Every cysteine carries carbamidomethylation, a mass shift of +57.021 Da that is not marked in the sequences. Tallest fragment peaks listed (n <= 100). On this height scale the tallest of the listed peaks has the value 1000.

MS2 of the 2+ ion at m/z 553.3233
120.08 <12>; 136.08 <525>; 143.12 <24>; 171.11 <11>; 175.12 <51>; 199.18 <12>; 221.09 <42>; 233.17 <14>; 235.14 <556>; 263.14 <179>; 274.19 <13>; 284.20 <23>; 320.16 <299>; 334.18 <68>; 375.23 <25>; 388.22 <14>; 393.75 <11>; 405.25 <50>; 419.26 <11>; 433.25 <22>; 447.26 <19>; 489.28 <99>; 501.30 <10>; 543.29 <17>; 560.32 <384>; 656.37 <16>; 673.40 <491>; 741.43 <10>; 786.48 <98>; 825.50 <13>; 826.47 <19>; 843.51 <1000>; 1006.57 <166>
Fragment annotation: [(136.08, "immonium Y"), (143.12, "internal GL-CO"), (171.11, "internal GL"), (175.12, "y1"), (221.09, "internal YG"), (235.14, "a2"), (263.14, "b2"), (274.19, "y2"), (284.20, "internal GLL"), (320.16, "b3"), (334.18, "internal YGL"), (375.23, "y3"), (393.75, "y7++"), (405.25, "a4"), (433.25, "b4"), (447.26, "internal YGLL"), (489.28, "y4"), (543.29, "y5-NH3"), (560.32, "y5"), (656.37, "y6-NH3"), (673.40, "y6"), (786.48, "y7"), (825.50, "y8-H2O"), (826.47, "y8-NH3"), (843.51, "y8"), (1006.57, "y9")]
Possible identities: {"VYGLLANTVR": "99%"}
Modified residues: none | Chemical formula: C50H84N14O14 | Calculated monoisotopic mass: 1104.6291 Da | Precursor neutral mass: 1104.632 Da | Residues the ladder does not order: none

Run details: Proteolysis was carried out with trypsin. The mass spectrometer used was LTQ Orbitrap Elite, with HCD as the fragmentation method.